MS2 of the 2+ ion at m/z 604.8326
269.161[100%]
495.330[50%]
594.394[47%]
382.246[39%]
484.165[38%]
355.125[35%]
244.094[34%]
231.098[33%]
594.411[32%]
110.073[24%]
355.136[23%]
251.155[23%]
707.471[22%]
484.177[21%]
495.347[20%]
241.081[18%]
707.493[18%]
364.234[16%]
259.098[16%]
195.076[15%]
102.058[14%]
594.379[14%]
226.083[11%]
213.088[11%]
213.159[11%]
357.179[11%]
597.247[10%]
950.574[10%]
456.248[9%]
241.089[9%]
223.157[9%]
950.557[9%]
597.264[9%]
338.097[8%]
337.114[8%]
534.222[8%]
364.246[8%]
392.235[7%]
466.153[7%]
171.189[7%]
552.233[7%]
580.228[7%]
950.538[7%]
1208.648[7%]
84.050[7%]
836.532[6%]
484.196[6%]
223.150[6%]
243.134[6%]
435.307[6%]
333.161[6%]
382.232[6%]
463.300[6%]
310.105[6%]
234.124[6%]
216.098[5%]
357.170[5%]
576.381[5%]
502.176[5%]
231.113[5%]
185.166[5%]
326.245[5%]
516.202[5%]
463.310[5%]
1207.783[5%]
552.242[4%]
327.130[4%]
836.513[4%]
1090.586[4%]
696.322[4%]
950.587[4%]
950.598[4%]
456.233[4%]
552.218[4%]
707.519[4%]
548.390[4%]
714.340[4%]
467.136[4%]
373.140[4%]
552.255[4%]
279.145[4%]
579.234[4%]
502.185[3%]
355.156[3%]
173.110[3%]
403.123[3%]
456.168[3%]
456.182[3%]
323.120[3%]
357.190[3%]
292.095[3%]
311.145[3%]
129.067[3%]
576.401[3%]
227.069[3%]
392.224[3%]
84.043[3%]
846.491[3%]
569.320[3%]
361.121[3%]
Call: EENELVILHL (prob. 99%)
Modified residues: none
Chemical formula: C54H89N13O18
Precursor mass error: +4.8 ppm
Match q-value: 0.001
Matched peaks: 84.043 Imm-E-H2O; 102.058 a1; 110.073 Imm-H; 185.166 int(LV-CO); 213.159 int(LV); 216.098 int(EN-CO); 226.083 int(EN-H2O); 231.098 a2; 241.081 b2-H2O; 243.134 int(EL); 244.094 int(EN); 251.155 y2-H2O; 259.098 b2; 269.161 y2; 326.245 int(LVI); 355.125 b3-H2O; 357.179 int(NEL); 364.234 y3-H2O; 373.140 b3; 382.246 y3; 456.248 int(NELV); 463.300 int(VILH); 484.165 b4-H2O; 495.330 y4; 502.176 b4; 594.394 y5; 597.247 b5-H2O; 696.322 b6-H2O; 707.471 y6; 714.340 b6; 836.532 y7; 950.574 y8; 1208.648 prec

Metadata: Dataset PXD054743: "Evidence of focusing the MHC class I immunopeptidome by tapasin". The biological source of the sample is Homo sapiens. The study asks whether the peptide-editing chaperone tapasin focuses the MHC class I peptide repertoire toward high-affinity ligands. MHC class I peptides were eluted from 721.220 cells engineered to express tapasin and one of three closely related allomorphs: HLA-B*44:02 (tapasin dependent), HLA-B*44:05 (tapasin independent) or HLA-B*44:05 W147A (tapasin dependent). The peptides of each line were fractionated into pools and analysed by mass spectrometry. Recorded for this sample: strain: LCL 721.220; material: B-lymphoblast cell line; genotype: HLA-B*44:05 W147A mutant with tapasin; extract: MHC class I immunoaffinity purified peptides, acid eluted; fraction: 4. Protease digestion: not performed. Note that the instrument was TripleTOF 5600.